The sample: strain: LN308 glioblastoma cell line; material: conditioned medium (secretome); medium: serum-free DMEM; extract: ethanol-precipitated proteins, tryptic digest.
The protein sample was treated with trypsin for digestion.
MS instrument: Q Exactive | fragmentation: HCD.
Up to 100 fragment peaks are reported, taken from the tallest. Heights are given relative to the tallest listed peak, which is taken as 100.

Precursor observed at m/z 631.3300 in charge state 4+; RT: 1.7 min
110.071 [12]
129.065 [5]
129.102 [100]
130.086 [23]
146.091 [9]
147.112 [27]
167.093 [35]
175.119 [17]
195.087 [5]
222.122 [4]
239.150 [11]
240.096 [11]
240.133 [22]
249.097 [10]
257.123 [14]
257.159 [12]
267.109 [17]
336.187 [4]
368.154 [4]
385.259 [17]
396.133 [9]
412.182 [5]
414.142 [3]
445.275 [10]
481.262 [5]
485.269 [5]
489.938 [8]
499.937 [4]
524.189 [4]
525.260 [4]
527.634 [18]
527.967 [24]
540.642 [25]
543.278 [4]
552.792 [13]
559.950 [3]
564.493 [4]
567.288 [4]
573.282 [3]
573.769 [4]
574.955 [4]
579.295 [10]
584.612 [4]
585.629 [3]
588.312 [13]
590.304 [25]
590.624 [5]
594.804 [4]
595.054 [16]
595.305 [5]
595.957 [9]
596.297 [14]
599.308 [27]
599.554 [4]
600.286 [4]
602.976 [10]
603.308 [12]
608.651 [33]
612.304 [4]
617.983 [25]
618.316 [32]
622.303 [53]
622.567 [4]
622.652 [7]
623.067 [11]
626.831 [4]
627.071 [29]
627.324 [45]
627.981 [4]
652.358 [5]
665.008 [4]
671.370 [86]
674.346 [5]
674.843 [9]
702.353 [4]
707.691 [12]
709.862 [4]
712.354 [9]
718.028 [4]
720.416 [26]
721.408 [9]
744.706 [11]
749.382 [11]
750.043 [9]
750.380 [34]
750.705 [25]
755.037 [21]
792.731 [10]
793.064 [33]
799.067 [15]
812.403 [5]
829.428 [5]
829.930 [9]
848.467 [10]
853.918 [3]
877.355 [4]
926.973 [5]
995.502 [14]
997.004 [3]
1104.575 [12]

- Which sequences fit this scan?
  KQQQQQQQGHKAPAAH(cam)PEGQLK, 90%

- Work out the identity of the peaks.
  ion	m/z
immonium H	110.071
y1-H2O	129.102
y1-NH3	130.086
y1	147.112
b2-H2O	239.150
b2-NH3	240.133
b2	257.159
y6^2	336.187
int. PEGQ	412.182
y4	445.275
y14^3	499.937
y10^2	552.792
y20^4	567.288
y11^2	588.312
y21^4	599.308
y21^4 M+1	599.554
b16^3	617.983
b16^3 M+1	618.316
prec-H2O^4	626.831
prec-NH3^4	627.071
prec-NH3^4 M+1	627.324
y12^2	652.358
y6	671.370
b11^2	674.346
b12^2	709.862
b19^3	712.354
b13-H2O^2	749.382
b20^3	755.037
b21^3	792.731
b15^2	829.428
b15^2 M+1	829.930
y18-NH3^2	997.004
y10	1104.575